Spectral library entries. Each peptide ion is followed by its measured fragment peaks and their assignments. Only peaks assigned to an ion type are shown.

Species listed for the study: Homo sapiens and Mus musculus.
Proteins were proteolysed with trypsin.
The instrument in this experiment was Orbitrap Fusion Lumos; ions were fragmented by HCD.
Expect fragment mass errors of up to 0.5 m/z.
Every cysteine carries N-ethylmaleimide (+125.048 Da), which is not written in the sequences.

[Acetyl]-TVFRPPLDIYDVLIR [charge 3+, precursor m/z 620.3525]
175.25 / 145 y1;
215.07 / 417 a2;
322.22 / 108 b5^2;
401.31 / 129 y3;
500.49 / 489 y4;
546.40 / 107 b4;
615.44 / 216 y5;
643.44 / 197 b5;
778.38 / 350 y6;
779.46 / 203 y6+i;
809.09 / 999 y13^2;
858.62 / 145 y14^2;
891.52 / 215 y7;
968.54 / 430 b8
Conf.: 85%